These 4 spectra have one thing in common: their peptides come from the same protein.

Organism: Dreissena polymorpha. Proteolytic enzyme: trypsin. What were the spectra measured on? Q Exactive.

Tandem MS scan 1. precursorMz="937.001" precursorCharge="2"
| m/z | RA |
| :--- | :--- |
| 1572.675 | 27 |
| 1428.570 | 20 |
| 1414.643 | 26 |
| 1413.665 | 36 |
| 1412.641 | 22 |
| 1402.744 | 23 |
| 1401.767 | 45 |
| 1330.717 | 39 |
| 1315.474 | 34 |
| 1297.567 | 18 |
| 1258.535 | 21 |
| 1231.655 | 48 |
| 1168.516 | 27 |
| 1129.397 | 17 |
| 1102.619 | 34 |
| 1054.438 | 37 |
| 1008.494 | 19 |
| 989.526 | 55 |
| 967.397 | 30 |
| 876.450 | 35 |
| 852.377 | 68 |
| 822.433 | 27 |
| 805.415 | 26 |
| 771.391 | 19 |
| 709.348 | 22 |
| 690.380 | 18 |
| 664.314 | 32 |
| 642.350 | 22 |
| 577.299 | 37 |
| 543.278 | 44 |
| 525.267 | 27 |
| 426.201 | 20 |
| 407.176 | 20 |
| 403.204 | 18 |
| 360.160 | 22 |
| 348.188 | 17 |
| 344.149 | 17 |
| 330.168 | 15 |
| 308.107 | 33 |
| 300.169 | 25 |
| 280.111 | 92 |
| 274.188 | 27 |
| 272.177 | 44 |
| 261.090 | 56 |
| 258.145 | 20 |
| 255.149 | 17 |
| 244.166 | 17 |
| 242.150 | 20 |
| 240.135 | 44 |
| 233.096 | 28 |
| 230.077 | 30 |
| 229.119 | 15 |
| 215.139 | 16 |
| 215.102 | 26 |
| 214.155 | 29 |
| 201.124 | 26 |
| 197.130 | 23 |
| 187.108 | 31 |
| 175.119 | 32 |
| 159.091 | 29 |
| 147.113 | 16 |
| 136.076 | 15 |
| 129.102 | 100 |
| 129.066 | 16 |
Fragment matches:
129.102 y(1)-H2O
989.526 y(9)
1231.655 y(11)
1401.767 y(13)
543.278 b(5)
1330.717 y(12)
577.299 y(5)
876.450 y(8)
1102.619 y(10)
187.108 a(2)
525.267 b(5)-H2O
215.102 b(2)
805.415 y(7)
642.350 b(6)
771.391 b(7)
690.380 y(6)
344.149 b(3)
348.188 y(3)
147.113 y(1)
330.168 int DIT
Top hit: DVEKAVEILADITQNSK
ID confidence: near certain

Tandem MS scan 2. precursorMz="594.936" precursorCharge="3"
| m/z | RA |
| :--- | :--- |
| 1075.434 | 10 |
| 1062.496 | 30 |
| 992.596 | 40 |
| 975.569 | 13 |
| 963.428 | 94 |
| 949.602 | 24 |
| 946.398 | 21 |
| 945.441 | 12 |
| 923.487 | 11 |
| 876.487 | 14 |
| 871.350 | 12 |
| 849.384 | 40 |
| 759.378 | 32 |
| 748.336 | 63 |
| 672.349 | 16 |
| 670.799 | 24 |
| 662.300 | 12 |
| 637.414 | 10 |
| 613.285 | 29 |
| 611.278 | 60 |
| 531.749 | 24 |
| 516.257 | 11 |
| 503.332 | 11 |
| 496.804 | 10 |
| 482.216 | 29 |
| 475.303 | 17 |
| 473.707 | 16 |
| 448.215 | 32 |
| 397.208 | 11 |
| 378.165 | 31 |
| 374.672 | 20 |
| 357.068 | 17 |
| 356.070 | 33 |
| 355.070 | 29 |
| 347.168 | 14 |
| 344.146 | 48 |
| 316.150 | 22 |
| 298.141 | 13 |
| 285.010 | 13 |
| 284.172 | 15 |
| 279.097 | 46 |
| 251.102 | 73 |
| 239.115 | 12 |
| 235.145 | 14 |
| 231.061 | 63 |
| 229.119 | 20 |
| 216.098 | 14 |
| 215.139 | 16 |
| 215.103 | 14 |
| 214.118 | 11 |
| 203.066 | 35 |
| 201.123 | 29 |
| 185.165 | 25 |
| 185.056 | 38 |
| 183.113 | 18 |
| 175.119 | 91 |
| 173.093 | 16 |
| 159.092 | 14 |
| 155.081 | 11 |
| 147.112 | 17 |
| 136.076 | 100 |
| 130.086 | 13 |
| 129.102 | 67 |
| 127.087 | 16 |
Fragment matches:
136.076 imm(Y)
963.428 y(8)
175.119 y(1)
251.102 int DY-CO
748.336 y(6)
231.061 b(2)
611.278 y(5)
344.146 b(3)
279.097 int DY
849.384 y(7)
203.066 a(2)
448.215 y(4)
378.165 int VDY
1062.496 y(9)
482.216 y(8)++
201.123 int DL-CO
613.285 y(10)++
670.799 y(11)++
531.749 y(9)++
316.150 a(3)
946.398 y(8)-NH3
374.672 y(6)++
229.119 int DL
473.707 y(8)-NH3++
215.103 int VD
216.098 y(4)-NH3++
347.168 y(3)
239.115 int TH
214.118 int VN
Top hit: DDLVDYVNTHYTGDR
ID confidence: near certain

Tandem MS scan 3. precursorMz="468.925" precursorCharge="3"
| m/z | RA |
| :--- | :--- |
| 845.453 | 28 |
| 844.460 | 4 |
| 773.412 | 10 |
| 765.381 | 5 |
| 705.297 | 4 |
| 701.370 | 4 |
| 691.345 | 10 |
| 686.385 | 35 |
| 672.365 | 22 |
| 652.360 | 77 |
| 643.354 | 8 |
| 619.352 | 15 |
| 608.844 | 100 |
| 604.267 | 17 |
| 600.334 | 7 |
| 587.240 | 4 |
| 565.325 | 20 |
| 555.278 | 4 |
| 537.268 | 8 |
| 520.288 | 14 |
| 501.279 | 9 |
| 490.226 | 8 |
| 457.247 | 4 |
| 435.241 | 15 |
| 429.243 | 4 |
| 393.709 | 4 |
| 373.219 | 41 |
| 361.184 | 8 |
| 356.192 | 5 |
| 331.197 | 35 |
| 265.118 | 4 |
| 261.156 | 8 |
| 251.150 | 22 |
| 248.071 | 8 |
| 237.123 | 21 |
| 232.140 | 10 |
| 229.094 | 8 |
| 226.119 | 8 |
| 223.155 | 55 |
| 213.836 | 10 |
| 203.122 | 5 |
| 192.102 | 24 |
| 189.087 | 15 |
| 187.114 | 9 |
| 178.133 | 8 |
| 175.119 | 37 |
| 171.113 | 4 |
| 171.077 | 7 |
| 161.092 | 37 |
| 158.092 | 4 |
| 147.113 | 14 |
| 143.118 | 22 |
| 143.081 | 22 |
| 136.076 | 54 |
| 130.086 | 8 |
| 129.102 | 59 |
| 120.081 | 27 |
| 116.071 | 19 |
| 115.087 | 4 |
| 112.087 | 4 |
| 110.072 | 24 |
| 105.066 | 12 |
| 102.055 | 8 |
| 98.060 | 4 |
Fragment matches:
608.844 y(10)++
652.360 y(11)++
373.219 y(3)
161.092 a(2)
175.119 y(1)
845.453 y(7)
120.081 imm(F)
565.325 y(9)++
189.087 b(2)
435.241 y(11)+++
619.352 y(5)
520.288 y(4)
187.114 y(3)++
501.279 y(8)++
643.354 y(11)-H2O++
102.055 imm(E)
171.077 b(2)-H2O
600.334 y(10)-NH3++
356.192 y(3)-NH3
393.709 b(7)++
158.092 y(1)-NH3
112.087 imm(R-NH3)
Top hit: TSSKRPEVFPTR
ID confidence: near certain

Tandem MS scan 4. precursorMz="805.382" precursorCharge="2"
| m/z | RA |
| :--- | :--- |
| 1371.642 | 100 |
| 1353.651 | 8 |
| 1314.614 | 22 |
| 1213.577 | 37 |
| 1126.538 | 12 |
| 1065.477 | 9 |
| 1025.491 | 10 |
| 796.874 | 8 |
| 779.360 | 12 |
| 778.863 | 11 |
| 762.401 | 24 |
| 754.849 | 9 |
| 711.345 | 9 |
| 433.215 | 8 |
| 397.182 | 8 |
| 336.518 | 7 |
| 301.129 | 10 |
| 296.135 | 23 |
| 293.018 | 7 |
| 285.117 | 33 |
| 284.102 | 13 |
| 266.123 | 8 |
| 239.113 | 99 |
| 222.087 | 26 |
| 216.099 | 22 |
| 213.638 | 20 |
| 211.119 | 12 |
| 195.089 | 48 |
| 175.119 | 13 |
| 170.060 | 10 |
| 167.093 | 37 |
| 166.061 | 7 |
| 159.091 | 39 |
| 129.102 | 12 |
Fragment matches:
1371.642 y(13)
239.113 b(2)
195.089 int HG
1213.577 y(11)
167.093 int HG-CO
296.135 b(3)
1314.614 y(12)
216.099 int TN
175.119 y(1)
211.119 a(2)
1126.538 y(10)
1025.491 y(9)
754.849 y(14)++
711.345 y(6)
796.874 precursor-NH3++
1353.651 y(13)-H2O
397.182 b(4)
Top hit: THGTSTNTVNSFTSR
ID confidence: near certain

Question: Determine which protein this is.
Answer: Mitochondrial-processing peptidase subunit beta (DPMN_120797, A0A9D4JT09).

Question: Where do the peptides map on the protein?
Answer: DVEKAVEILADITQNSK (140-156), DDLVDYVNTHYTGDR (215-229), TSSKRPEVFPTR (257-268), THGTSTNTVNSFTSR (316-330).

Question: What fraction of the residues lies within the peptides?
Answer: The protein has 352 residues and they cover 59 of them (17%).